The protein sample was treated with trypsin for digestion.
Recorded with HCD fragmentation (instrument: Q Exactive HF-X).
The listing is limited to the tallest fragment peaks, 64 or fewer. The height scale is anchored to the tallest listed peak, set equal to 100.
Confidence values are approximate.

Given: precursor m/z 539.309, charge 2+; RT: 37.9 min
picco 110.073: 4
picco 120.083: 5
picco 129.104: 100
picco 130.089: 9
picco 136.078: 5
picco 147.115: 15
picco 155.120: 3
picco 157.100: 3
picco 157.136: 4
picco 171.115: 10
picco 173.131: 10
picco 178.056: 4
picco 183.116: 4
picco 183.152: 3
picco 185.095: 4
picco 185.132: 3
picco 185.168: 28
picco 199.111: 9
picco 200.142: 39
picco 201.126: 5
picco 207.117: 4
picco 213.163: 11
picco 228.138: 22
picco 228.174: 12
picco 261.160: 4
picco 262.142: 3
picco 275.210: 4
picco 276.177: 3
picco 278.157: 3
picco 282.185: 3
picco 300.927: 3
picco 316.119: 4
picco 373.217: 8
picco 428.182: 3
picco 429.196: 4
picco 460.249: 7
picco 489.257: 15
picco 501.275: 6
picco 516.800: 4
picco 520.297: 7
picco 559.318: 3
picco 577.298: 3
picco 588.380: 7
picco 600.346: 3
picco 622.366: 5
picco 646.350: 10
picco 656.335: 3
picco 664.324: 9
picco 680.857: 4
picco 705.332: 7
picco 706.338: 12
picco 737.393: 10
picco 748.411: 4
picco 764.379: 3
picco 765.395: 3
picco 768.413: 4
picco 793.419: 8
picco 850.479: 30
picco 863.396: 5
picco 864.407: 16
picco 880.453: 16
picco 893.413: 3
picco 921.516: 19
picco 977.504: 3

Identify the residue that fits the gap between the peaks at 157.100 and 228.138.
A gap of 71.038 fits alanine (A), residue mass 71.037.

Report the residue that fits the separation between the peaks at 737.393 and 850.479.
Gap: 113.086 | Match: leucine or isoleucine (L/I) | Residue mass: 113.084

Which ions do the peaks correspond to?
mz,ion
147.115,y1
275.210,y2
622.366,y5
737.393,y6
850.479,y7
921.516,y8
157.100,b1
228.138,b2
656.335,b6
130.089,y1-NH3
129.104,a1
200.142,a2
157.136,int AL-CO
185.132,int AL
276.177,int FK
316.119,int DEA
120.083,imm F

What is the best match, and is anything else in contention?
[+57.0215]-VALDEAFKK (prob. 85%)

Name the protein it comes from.
Trigger factor (tig, A0A1D2L5E3, Brochothrix thermosphacta), residues 26 to 34.